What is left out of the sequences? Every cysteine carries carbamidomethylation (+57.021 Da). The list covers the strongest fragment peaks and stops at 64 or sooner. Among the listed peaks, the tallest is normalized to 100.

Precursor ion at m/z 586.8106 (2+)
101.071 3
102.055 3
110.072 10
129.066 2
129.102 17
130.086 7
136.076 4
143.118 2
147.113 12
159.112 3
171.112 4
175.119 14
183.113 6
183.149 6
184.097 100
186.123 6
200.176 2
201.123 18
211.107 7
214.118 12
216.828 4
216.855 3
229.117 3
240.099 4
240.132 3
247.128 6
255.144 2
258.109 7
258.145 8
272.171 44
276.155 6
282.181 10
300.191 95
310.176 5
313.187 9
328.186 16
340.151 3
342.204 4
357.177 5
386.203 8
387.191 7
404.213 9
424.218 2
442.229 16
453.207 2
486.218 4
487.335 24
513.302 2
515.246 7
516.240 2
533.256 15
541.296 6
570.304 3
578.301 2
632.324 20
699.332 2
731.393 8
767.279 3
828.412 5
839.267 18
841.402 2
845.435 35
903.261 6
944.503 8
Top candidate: K(succ)VNVVEQEK (99%)
Mods: succinylation on K1; Error: -1.6 ppm; Precursor neutral mass: 1171.607 Da
Labelled peaks: 101.07 (Q immonium) | 102.06 (E immonium) | 129.10 (y1-H2O) | 130.09 (y1-NH3) | 147.11 (y1) | 186.12 (internal VN-CO) | 201.12 (a1) | 211.11 (internal VE-H2O) | 214.12 (internal VN) | 229.12 (internal VE) | 240.10 (internal EQ-H2O) | 258.11 (internal EQ) | 258.15 (y2-H2O) | 276.16 (y2) | 300.19 (a2) | 310.18 (b2-H2O) | 313.19 (internal VNV) | 328.19 (b2) | 357.18 (internal VEQ) | 386.20 (y3-H2O) | 387.19 (y3-NH3) | 404.21 (y3) | 424.22 (b3-H2O) | 442.23 (b3) | 486.22 (internal VEQE) | 513.30 (a4) | 515.25 (y4-H2O) | 533.26 (y4) | 541.30 (b4) | 578.30 (prec-NH3²⁺) | 632.32 (y5) | 731.39 (y6) | 828.41 (y7-NH3) | 845.44 (y7) | 944.50 (y8)

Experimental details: Derived from Mus musculus. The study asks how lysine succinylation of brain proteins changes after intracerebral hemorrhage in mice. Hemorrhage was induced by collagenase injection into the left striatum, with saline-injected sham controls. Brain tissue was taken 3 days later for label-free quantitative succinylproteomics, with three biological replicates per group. Sample details: strain: C57BL/6; material: brain tissue; treatment: sham (saline injection); time: 3 days after surgery; extract: succinyllysine-enriched peptides. Enzyme used for proteolysis: trypsin. Fragmentation by HCD; spectra measured on Q Exactive HF.